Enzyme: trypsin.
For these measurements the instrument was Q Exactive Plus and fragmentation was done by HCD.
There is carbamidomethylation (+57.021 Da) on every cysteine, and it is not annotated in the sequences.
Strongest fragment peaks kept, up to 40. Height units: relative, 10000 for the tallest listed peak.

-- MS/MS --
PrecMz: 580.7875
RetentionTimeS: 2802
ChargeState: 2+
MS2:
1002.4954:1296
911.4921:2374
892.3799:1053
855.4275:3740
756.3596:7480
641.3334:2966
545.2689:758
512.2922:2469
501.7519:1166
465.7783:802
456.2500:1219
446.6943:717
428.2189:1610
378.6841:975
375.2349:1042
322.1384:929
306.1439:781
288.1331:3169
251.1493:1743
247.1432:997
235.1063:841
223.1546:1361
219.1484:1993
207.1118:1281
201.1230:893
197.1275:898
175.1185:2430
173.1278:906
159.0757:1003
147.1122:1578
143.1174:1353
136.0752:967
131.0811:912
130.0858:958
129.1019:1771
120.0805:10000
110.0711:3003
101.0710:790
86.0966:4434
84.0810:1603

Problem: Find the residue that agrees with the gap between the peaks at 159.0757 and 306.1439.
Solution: They sit 147.0682 apart, and that matches phenylalanine (F) (residue mass 147.0684).

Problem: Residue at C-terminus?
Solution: Arginine (R)

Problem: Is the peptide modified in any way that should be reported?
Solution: Nope.

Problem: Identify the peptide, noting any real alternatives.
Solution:
1. ASFVDEHTVR | 0.99

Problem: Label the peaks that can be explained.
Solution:
- imm F, 120.0805
- y6+, 756.3596
- y7+, 855.4275
- b3-H2O+, 288.1331
- imm H, 110.0711
- y5+, 641.3334
- y4+, 512.2922
- y1+, 175.1185
- internal-FV-CO, 219.1484
- y7++, 428.2189
- y8+, 1002.4954
- internal-SF-CO, 207.1118
- y8++, 501.7519
- y3+, 375.2349
- b2+, 159.0757
- internal-FV, 247.1432
- y6++, 378.6841
- a2+, 131.0811
- internal-TV-CO, 173.1278
- internal-TV, 201.1230
- internal-SF, 235.1063
- b3+, 306.1439
- y9++, 545.2689

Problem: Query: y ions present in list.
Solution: y1, y3, y4, y5, y6, y7, y8 and y9.

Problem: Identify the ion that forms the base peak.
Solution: The identity of the m/z 120.0805 peak is imm F: the immonium ion of phenylalanine.

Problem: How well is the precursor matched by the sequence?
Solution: With a calculated m/z of 580.7884, the error comes to -1.5 ppm.